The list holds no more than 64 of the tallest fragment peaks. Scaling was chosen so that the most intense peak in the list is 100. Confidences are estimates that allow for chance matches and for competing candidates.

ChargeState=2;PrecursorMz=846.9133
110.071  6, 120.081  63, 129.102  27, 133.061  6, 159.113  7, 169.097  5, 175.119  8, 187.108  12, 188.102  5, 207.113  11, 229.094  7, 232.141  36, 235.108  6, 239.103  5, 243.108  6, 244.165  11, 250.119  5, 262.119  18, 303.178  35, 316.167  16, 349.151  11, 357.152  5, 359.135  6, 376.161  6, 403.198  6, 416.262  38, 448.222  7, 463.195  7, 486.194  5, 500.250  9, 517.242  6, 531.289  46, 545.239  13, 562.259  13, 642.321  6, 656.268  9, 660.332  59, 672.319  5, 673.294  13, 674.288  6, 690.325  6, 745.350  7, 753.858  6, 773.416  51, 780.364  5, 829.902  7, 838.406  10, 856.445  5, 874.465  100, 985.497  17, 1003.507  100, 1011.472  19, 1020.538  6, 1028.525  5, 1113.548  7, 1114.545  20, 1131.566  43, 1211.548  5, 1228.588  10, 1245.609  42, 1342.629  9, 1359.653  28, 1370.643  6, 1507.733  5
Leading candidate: VSFNNQETLEDLAGR [confident]
Molecular formula: C71H113N21O27
Theoretical neutral mass: 1691.8115 Da
Precursor error: +0.3 ppm
Backbone bonds with an ion: 13 of 14
Order not shown by the fragments: V1-S2
Matched peaks: F immonium at 120.08 | a2+ at 159.11 | b2-H2O+ at 169.10 | y1+ at 175.12 | b2+ at 187.11 | internal-SF-CO at 207.11 | internal-NN at 229.09 | y2+ at 232.14 | internal-SF at 235.11 | internal-NQ at 243.11 | internal-FN at 262.12 | y3+ at 303.18 | b3-H2O+ at 316.17 | internal-SFN at 349.15 | internal-NNQ at 357.15 | internal-FNN at 376.16 | y4+ at 416.26 | b4+ at 448.22 | internal-SFNN at 463.20 | internal-NNQE at 486.19 | y5+ at 531.29 | b5-NH3+ at 545.24 | b5+ at 562.26 | y6-H2O+ at 642.32 | y6+ at 660.33 | b6-NH3+ at 673.29 | b6+ at 690.33 | y13-NH3++ at 745.35 | y13++ at 753.86 | y7+ at 773.42 | precursor-NH3++ at 838.41 | y8-H2O+ at 856.45 | y8+ at 874.47 | y9-H2O+ at 985.50 | y9+ at 1003.51 | y10-H2O+ at 1113.55 | y10-NH3+ at 1114.55 | y10+ at 1131.57 | y11-NH3+ at 1228.59 | y11+ at 1245.61 | y12-NH3+ at 1342.63 | y12+ at 1359.65

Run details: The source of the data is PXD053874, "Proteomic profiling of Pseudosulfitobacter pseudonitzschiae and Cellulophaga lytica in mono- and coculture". The study's record names Cellulophaga lytica and Pseudosulfitobacter pseudonitzschiae. Sample conditions: material: cells from agar colonies; medium: RMAR agar (1.2% agar). Protease for the digest: trypsin. Instrument: Orbitrap Exploris 480; fragmentation: HCD.